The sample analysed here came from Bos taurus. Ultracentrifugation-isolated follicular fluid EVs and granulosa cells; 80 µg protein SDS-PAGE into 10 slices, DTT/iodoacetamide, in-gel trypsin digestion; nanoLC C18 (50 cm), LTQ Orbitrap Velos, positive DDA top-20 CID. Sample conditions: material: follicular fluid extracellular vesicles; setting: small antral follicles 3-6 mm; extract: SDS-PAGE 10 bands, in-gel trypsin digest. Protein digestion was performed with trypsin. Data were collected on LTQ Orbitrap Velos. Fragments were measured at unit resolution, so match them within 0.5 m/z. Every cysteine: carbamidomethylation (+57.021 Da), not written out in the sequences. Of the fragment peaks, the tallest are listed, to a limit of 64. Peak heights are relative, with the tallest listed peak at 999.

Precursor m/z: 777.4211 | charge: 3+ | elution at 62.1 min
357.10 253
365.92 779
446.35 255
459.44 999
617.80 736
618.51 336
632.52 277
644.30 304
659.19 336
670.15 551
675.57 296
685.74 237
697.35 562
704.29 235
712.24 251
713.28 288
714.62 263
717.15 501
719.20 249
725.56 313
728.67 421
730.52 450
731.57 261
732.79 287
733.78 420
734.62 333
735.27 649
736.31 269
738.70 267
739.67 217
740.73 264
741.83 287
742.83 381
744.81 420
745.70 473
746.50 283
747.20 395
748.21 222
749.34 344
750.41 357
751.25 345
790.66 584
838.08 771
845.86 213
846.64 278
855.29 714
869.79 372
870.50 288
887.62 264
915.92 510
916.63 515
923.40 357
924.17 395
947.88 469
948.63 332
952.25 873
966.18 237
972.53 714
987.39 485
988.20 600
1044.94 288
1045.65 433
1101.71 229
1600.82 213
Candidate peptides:
1. KLDAGHELQPLAIVDQRPSSR | very strong
Mods: none | Elemental formula: C100H168N32O32 | Theoretical neutral mass: 2329.2502 Da | Source protein: Gap junction alpha-1 protein (GJA1, P18246) | Position in protein: 347-367 | Residues the ladder does not order: P10-D15, Q16-R17, P18-R21
Fragment assignments: b3 = 357.10; y6^2 = 365.92; y4 = 446.35; y12^2 = 670.15; y19^3 = 697.35; y6-H2O = 712.24; y6-NH3 = 713.28; y6 = 730.52; y6 13C = 731.57; y13^2 = 733.78; y14^2 = 790.66; y15^2 = 855.29; y16^2 = 923.40; y17^2 = 952.25; y18^2 = 987.39; y19^2 = 1044.94; y20^2 = 1101.71; b15 = 1600.82